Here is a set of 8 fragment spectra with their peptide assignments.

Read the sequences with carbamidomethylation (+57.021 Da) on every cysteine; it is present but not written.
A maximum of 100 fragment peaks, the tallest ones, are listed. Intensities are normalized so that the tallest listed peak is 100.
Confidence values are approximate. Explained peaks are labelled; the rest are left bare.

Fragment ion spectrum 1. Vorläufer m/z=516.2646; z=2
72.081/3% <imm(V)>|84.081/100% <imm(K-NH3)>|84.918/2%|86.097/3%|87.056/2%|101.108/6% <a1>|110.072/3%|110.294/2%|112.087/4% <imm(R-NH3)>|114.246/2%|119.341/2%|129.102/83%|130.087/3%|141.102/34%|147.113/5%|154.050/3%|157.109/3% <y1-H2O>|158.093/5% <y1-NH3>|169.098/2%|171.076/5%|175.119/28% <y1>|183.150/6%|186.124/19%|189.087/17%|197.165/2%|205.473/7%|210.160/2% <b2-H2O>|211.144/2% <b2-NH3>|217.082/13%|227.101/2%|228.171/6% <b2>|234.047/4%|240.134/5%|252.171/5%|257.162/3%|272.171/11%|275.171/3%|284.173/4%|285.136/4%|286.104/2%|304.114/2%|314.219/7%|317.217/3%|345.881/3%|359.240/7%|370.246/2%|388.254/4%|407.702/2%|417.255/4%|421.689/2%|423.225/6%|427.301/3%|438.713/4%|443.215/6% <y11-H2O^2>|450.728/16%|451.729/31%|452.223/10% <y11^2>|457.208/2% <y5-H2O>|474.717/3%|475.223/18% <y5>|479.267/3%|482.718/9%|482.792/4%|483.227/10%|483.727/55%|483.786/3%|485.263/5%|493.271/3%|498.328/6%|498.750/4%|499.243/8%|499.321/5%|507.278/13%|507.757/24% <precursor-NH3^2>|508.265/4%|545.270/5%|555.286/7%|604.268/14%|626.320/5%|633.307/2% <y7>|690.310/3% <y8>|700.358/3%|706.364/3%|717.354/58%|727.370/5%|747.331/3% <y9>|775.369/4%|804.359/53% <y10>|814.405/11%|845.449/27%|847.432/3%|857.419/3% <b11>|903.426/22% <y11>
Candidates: {"KVGGGGTAGGDR": "very high, 99%"}

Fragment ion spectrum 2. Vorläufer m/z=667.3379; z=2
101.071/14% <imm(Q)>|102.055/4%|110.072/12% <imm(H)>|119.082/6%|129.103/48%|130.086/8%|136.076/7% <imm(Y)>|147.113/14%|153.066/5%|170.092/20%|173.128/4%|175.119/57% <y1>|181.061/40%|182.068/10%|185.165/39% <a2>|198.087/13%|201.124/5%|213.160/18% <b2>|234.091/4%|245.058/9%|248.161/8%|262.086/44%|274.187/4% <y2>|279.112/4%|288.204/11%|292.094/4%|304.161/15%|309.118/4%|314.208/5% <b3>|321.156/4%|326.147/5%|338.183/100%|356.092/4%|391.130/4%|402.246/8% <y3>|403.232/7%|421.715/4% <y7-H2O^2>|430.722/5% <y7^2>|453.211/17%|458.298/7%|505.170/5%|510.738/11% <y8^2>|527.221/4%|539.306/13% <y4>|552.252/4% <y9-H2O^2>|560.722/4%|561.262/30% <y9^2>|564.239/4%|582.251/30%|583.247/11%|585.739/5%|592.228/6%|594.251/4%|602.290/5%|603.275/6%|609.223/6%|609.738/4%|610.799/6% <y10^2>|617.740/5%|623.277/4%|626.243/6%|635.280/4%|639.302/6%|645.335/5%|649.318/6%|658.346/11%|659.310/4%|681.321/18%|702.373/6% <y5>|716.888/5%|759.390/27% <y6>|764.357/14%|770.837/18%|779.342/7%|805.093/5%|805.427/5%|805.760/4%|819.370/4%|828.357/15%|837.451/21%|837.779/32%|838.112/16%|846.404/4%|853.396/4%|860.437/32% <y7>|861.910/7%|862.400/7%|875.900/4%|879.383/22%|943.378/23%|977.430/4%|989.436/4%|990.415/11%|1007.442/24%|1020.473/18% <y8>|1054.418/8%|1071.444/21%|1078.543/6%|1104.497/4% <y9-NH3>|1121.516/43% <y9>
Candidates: {"LVTCTGYHQVR": "very high, 99%"}

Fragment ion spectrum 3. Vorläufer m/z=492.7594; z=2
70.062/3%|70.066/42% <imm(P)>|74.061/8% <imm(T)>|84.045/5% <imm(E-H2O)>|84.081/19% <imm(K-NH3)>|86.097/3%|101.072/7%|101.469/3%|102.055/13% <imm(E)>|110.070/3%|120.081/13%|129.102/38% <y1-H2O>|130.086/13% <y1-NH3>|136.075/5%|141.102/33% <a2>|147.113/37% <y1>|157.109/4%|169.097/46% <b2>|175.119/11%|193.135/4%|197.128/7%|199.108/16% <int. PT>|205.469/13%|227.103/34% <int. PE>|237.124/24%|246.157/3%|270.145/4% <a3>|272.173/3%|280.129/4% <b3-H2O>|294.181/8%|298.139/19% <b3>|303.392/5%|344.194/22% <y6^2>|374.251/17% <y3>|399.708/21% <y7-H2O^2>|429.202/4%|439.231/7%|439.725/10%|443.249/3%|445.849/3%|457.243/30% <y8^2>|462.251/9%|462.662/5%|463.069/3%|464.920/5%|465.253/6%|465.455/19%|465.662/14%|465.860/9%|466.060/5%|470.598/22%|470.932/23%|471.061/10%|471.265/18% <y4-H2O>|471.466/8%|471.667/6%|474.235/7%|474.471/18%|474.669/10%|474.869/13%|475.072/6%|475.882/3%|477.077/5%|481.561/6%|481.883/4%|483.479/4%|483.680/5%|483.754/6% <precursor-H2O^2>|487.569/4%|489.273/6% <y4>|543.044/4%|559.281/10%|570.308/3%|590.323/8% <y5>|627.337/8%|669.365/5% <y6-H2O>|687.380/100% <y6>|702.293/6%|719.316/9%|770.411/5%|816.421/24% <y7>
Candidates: {"APEPTDARK": "very high, 99%"}

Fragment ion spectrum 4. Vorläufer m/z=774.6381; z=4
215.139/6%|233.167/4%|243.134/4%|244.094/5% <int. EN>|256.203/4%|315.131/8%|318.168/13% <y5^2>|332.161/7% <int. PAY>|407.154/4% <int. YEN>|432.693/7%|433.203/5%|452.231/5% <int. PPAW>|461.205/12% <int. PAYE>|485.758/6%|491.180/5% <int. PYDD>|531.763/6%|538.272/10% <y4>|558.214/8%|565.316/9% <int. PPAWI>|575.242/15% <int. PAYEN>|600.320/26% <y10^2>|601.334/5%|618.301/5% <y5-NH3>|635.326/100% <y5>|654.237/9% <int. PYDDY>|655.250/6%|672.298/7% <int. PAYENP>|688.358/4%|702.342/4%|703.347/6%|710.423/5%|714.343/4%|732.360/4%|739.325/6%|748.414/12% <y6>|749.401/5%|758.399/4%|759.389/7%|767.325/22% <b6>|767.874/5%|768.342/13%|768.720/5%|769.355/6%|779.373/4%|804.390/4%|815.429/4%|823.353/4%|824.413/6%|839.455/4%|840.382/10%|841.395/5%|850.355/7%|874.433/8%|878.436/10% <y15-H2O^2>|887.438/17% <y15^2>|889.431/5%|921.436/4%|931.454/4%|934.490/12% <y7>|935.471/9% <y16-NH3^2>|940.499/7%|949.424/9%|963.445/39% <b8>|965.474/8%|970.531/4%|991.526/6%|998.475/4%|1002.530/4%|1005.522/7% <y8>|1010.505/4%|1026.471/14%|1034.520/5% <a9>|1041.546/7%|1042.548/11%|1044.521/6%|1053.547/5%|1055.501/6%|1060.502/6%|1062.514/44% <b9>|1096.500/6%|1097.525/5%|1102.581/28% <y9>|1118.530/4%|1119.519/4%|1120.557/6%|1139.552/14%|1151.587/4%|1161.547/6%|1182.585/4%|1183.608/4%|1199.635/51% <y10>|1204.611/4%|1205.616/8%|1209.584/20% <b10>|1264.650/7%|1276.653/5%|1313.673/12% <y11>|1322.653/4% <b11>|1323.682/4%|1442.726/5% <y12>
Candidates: {"IPYDDYPVVFLPAYENPPAWIPPHER": "very high, 99%"}

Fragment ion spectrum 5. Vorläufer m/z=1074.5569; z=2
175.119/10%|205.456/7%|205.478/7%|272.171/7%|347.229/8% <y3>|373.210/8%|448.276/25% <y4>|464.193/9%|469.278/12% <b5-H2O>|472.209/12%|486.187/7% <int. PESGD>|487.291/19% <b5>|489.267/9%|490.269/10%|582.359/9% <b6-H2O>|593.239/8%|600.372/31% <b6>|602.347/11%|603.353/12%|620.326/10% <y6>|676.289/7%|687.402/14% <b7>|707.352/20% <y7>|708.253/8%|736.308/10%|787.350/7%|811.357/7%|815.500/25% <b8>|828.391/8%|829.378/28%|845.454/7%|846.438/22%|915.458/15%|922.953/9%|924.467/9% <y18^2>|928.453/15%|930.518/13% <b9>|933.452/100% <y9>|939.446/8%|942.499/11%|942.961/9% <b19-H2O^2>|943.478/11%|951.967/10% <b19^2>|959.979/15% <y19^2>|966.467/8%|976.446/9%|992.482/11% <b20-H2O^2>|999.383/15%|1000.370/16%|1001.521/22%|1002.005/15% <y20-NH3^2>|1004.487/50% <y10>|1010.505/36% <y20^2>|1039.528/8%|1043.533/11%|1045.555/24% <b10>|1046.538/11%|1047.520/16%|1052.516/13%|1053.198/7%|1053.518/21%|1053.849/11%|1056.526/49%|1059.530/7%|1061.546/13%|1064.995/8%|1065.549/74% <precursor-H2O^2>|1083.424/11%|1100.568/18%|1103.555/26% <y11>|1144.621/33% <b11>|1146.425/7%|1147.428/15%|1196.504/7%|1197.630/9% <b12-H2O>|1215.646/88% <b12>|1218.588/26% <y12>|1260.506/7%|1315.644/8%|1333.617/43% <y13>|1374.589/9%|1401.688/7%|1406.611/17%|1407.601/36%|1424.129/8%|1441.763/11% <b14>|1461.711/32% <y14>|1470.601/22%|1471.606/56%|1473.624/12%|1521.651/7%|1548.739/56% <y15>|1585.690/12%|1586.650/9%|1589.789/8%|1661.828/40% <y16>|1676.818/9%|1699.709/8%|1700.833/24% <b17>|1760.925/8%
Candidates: {"KTASVLSKDDVAPESGDTTVK": "very high, 99%"}

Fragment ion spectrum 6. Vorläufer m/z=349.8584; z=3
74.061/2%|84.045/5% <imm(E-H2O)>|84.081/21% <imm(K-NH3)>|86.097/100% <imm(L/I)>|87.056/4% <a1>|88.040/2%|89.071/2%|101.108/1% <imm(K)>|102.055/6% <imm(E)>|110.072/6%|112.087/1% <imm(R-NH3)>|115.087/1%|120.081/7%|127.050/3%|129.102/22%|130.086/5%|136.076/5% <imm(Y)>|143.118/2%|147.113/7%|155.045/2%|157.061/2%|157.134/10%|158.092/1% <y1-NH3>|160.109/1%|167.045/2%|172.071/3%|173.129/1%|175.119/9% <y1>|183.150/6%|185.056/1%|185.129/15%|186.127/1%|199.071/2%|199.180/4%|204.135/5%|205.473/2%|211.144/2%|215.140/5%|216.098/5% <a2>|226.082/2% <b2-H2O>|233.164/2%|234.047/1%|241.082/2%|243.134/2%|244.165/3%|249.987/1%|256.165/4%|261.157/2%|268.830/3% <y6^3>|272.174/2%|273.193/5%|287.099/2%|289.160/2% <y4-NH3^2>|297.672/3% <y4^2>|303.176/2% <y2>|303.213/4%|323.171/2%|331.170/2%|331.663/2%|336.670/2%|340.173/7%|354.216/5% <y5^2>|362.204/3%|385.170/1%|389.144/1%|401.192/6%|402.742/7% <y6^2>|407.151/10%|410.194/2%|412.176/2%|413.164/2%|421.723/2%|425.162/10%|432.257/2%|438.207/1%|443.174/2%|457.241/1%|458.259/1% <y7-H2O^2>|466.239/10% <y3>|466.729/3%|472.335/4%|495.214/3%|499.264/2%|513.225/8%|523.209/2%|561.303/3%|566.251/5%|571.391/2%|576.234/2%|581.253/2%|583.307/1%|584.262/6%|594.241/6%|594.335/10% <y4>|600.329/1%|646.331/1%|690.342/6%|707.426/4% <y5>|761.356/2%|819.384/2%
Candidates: {"NEPIKYQR": "very high, 99%"}

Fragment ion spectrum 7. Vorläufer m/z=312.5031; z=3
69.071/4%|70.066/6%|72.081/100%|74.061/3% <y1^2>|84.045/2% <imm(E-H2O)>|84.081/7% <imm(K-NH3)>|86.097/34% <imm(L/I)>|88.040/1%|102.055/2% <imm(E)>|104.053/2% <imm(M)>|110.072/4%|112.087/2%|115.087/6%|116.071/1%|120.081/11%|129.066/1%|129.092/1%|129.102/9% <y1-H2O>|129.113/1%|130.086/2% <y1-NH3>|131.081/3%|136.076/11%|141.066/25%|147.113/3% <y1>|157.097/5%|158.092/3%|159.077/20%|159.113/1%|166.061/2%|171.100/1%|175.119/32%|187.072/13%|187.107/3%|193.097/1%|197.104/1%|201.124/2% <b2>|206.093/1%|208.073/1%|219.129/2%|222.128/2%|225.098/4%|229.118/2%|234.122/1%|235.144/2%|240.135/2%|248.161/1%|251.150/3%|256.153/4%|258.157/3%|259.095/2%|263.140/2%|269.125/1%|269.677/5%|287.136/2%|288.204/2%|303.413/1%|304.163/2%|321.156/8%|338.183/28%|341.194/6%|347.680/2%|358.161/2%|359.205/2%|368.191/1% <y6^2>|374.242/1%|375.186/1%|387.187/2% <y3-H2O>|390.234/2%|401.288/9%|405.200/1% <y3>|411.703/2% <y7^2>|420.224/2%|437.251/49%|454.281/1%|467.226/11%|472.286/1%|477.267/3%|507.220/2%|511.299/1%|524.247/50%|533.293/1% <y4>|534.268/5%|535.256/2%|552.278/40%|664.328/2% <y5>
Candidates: {"ISAMKEEK": "high, 90%"}

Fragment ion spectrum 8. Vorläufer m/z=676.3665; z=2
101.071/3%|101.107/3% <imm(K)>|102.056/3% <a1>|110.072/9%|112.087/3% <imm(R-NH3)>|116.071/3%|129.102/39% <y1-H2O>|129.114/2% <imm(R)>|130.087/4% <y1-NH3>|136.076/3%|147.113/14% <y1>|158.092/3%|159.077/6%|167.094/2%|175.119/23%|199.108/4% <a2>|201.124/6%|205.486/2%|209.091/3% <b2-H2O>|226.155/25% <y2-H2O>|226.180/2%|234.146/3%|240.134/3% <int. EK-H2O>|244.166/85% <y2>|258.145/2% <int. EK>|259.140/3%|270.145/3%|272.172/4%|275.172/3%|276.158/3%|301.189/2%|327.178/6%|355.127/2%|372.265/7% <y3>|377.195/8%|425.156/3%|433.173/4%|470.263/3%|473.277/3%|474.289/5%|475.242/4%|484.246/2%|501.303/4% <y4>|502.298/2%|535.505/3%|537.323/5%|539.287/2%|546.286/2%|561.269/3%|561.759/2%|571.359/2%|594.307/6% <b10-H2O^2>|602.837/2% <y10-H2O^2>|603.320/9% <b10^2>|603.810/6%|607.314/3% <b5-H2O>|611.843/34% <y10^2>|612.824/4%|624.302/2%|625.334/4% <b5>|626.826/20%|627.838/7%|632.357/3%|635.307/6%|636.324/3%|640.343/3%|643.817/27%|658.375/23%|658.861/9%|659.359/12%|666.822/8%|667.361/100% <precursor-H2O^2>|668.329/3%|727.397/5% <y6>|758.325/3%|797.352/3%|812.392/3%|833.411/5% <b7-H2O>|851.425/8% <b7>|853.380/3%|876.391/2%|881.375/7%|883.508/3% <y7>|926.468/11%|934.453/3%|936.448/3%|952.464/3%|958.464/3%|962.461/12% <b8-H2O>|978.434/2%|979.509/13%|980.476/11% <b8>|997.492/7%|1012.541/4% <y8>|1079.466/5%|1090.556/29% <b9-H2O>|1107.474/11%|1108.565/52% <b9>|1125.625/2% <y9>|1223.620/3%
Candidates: {"EPIERPEEKPK": "very high, 99%"}

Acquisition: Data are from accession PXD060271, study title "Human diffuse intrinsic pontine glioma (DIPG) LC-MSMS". Species of origin: Homo sapiens. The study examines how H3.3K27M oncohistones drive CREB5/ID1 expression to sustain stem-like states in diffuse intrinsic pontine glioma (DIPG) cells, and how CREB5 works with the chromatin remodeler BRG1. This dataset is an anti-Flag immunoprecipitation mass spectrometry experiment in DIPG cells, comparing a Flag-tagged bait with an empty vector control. enzyme=trypsin. The fragmentation method was HCD, and the measurements were made on Q Exactive HF.